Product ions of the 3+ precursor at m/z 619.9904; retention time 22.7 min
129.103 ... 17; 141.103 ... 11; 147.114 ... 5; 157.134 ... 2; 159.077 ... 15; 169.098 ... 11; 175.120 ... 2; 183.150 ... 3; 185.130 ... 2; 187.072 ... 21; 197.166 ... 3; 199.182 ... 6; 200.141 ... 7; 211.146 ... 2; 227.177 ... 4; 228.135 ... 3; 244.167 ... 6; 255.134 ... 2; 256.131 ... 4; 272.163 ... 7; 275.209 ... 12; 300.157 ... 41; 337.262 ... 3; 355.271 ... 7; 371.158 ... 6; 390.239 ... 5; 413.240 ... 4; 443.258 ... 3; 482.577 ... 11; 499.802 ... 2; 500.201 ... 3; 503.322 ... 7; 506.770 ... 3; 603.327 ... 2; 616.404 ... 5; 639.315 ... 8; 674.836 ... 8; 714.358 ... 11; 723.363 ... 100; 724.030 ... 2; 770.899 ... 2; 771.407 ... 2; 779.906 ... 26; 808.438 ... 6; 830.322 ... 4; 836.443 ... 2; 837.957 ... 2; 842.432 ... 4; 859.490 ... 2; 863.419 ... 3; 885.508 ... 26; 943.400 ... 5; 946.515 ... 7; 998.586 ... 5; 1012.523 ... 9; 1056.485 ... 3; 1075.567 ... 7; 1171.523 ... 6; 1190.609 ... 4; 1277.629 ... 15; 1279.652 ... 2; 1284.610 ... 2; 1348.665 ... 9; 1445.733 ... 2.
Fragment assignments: 147.114 -> y1, 275.209 -> y2, 390.239 -> y3, 503.322 -> y4, 616.404 -> y5, 859.490 -> y7, 946.515 -> y8, 1075.567 -> y9, 1190.609 -> y10, 1277.629 -> y11, 639.315 -> y11^2, 1348.665 -> y12, 674.836 -> y12^2, 1445.733 -> y13, 723.363 -> y13^2, 779.906 -> y14^2, 836.443 -> y15^2, 187.072 -> b2, 300.157 -> b3, 413.240 -> b4, 129.103 -> y1-18, 714.358 -> y13-18^2, 770.899 -> y14-18^2, 159.077 -> a2, 272.163 -> a3, 141.103 -> PA-28 internal, 157.134 -> AI-28 internal, 169.098 -> PA internal, 183.150 -> LP-28 internal, 185.130 -> AI internal, 199.182 -> IL-28 internal, 211.146 -> LP internal, 227.177 -> IL internal, 256.131 -> PAS internal, 371.158 -> PASD internal, 500.201 -> PASDE internal, 771.407 -> y14-18^2+i
Best candidate: DAILPASDESNEILDKK
Assignment confidence: very high, 99%
Chemical formula: C79H132N20O31
Theoretical neutral mass: 1856.9367 Da
Precursor mass error: +6.8 ppm
Bonds covered: 14 of 16
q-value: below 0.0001
Protein's organism: Acididesulfobacillus acetoxydans

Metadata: Material from Acididesulfobacillus acetoxydans was analysed. Sample details: strain: DSM 29876; material: cells; medium: anoxic basal medium with glycerol and yeast extract; time: mid-exponential phase; treatment: nitrate as electron acceptor (20 mM nitrate). Enzyme used for proteolysis: trypsin. Mass spectrometer: Orbitrap Exploris 480. Fragmentation method: HCD.